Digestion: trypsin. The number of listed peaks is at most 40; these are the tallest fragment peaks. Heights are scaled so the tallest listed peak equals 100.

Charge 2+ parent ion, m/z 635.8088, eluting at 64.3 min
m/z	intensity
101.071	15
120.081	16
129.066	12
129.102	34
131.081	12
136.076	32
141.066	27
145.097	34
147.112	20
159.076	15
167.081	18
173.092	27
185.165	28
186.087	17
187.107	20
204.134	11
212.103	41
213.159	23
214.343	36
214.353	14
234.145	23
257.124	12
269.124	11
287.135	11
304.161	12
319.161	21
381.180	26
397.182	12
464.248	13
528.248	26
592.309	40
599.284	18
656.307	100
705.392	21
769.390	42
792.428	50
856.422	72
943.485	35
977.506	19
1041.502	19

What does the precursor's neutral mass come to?
A neutral mass of 1269.603 Da follows from (m/z − 1.00728) × 2.

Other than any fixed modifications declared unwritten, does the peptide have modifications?
The answer is yes: oxidation on M11.

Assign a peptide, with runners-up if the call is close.
GTAGQSLGAFM[Oxidation]SK
Probability: 0.99

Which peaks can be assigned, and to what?
147.112 is y1+; 234.145 is y2+; 381.180 is y3+; 528.248 is y4+; 599.284 is y5+; 656.307 is y6+; 769.390 is y7+; 856.422 is y8+; 1041.502 is y10+; 159.076 is b2+; 287.135 is b4+; 129.102 is y1-H2O+; 464.248 is y4-CH4SO+; 592.309 is y6-CH4SO+; 705.392 is y7-CH4SO+; 792.428 is y8-CH4SO+; 977.506 is y10-CH4SO+; 141.066 is b2-H2O+; 212.103 is b3-H2O+; 269.124 is b4-H2O+; 397.182 is b5-H2O+; 131.081 is a2+; 129.066 is internal AG; 145.097 is internal TA-CO; 173.092 is internal TA; 186.087 is internal GQ; 257.124 is internal AGQ; 101.071 is immonium Q; 120.081 is immonium F

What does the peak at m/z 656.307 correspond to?
The ion y6+ gives the peak at m/z 656.307; it corresponds to the last 6 residues (GAFMSK), charge 1+.

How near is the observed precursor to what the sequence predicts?
The error is +0.6 ppm relative to the theoretical m/z of 635.8084.